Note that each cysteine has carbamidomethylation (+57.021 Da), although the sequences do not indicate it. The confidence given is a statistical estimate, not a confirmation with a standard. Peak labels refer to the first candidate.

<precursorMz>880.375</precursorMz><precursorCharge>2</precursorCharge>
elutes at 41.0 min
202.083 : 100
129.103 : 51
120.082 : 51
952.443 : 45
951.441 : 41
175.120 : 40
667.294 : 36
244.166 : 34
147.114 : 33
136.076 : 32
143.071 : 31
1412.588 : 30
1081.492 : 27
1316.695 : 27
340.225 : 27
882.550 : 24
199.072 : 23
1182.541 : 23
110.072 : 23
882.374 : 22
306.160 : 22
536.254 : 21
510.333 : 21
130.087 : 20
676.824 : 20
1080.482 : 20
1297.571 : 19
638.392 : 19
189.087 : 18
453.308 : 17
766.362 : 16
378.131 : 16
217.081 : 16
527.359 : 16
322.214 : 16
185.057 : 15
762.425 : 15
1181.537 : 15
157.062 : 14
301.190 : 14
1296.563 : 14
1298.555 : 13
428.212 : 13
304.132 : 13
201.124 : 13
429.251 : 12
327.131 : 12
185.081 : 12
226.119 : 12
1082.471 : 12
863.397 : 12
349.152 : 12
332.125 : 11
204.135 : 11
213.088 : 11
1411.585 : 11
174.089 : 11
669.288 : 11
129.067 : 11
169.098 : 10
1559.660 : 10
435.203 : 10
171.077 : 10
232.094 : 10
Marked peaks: 120.082 immonium F, 174.089 a2, 175.120 y1, 185.057 b2-NH3, 202.083 b2, 306.160 y2, 332.125 b3-NH3, 349.152 b3, 378.131 int. FDD, 435.203 y3, 536.254 y4, 667.294 y5, 766.362 y6, 951.441 y8, 952.443 y8 isotope, 1080.482 y9, 1181.537 y10, 1296.563 y11, 1297.571 y11 isotope, 1411.585 y12
Top candidate: SNFDDTEANVMTEMR (prob. 0.99)
Molecular formula: C70H110N20O29S2
Bonds covered: 12 of 14
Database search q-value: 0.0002
Observed mass: 1758.735 Da
Order not shown by the fragments: S1-N2, A8-N9

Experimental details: The enzyme used for digestion was trypsin. Mass spectrometer: Q Exactive HF-X. Fragmentation method: HCD.